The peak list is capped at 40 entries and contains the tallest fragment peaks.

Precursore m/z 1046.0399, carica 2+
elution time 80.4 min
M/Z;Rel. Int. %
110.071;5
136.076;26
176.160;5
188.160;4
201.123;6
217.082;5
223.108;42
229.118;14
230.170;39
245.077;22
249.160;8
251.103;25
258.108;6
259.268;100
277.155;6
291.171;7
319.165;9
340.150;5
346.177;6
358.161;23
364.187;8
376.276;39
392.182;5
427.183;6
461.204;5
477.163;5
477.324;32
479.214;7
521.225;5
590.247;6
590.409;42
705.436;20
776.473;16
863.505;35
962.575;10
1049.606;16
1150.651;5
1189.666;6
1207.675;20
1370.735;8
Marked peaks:
590.41: y3
223.11: a2
230.17: whole tag
376.28: y1
863.51: y6
477.32: y2
136.08: Imm-Y
251.10: b2
358.16: int(LDE)
245.08: int(DE)
1207.68: y10
705.44: y4
1049.61: y8
776.47: y5
229.12: int(LD)
962.58: y7
1370.74: y11
364.19: b3
249.16: int(YL-CO)
479.21: b4
590.25: b5-H2O
346.18: b3-H2O
1189.67: y10-H2O
201.12: int(LD-CO)
277.16: int(YL)
217.08: int(DE-CO)
1150.65: y9
461.20: b4-H2O
392.18: int(YLD)
340.15: int(LDE-H2O)
521.23: int(YLDE)
Sequence: SYLDELYGTSVSADLTK(+229.16), almost certain
Modifications: a TMT 6/10/11-plex tag on K17
Chemical formula: C90[13C]4H148N19[15N]O33
Precursor mass error: +1.4 ppm
Matched intensity: 78%
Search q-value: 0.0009
Taxon: Bacillus subtilis

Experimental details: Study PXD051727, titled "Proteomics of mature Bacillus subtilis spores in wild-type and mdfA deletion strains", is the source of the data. In terms of species, the sample is from Bacillus subtilis PY79. The sample: strain: PY79; material: mature spores; extract: high pH reversed-phase peptide fraction; fraction: 2. Digestion enzyme: trypsin. Data were collected on Orbitrap Fusion.